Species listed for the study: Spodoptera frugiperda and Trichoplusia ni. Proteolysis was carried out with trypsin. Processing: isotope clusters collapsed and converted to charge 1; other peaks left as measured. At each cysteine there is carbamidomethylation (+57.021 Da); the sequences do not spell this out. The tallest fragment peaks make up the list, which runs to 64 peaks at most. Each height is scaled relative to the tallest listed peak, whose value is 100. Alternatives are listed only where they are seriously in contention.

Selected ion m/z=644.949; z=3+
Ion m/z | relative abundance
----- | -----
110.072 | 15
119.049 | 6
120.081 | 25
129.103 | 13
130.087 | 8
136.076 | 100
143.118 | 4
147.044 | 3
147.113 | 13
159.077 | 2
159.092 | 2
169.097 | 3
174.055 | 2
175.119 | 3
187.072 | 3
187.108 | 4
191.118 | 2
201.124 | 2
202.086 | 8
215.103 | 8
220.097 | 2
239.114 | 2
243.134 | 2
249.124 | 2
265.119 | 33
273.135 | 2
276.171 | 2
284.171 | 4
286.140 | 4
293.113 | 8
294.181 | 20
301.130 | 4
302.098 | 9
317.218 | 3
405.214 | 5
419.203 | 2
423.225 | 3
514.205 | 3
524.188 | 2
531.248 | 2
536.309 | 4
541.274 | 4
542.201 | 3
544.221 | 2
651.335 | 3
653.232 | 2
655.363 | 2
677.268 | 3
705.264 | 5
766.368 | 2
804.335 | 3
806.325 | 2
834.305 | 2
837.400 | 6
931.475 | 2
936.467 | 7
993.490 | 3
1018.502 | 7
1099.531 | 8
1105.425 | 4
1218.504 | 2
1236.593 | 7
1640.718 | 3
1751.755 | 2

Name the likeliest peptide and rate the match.
YEGDMTHYVADDLEFK 0.99

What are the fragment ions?
* 136.076 = immonium Y
* 265.119 = a2
* 120.081 = immonium F
* 294.181 = y2
* 110.072 = immonium H
* 129.103 = y1-H2O
* 147.113 = y1
* 302.098 = int. EGD
* 1099.531 = y9
* 130.087 = y1-NH3
* 293.113 = b2
* 1236.593 = y10
* 936.467 = y8
* 837.400 = y7
* 405.214 = y3-H2O
* 536.309 = y4
* 301.130 = int. HY
* 286.140 = int. VAD
* 651.335 = y5
* 187.072 = int. EG
* 1640.718 = y14
* 423.225 = y3
* 239.114 = int. TH
* 276.171 = y2-H2O
* 766.368 = y6
* 834.305 = b7
* 1751.755 = y15-H2O
* 419.203 = y7²⁺
* 273.135 = int. HY-CO
* 243.134 = int. LE
* 159.077 = int. EG-CO

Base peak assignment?
m/z 136.076 corresponds to immonium Y, i.e. the immonium ion of tyrosine.

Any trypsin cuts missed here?
No missed sites.